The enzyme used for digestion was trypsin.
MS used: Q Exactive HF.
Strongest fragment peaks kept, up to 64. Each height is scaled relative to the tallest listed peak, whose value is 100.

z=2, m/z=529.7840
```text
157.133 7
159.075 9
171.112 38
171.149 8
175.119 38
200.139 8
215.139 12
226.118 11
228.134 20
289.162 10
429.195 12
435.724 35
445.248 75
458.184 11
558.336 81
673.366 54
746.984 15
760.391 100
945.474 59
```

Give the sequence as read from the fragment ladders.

The neutral mass calculated from the precursor m/z 529.7840 and charge 2+ is 1057.553 Da.

y ions: C-terminus first, starting mass water plus a proton (19.018):
y1 175.119: +156.101 = R
y2 289.162: +114.043 = N
y? 445.248: +156.086 = possibly R, or G + V
y? 558.336: +113.088 = L/I
y? 673.366: +115.030 = D
y? 760.391: +87.025 = S
y? 945.474: +185.083 = possibly A + N, or G + Q
Difference between MH+ and the last y ion: 113.09 = L/I

From these steps alone: L[185.083]SDL[156.086]NR. Each L may be isoleucine.

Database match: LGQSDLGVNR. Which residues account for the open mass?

GQ accounts for the 185.083 gap (calc. 185.080).
GV accounts for the 156.086 gap (calc. 156.090).
Total: 1057.552 Da calculated, 1057.553 Da from the precursor.

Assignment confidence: 99%
What each peak is:
* 171.112 = b2
* 175.119 = y1
* 289.162 = y2
* 435.724 = y8-18^2+
* 445.248 = y4
* 558.336 = y5
* 673.366 = y6
* 760.391 = y7
* 945.474 = y9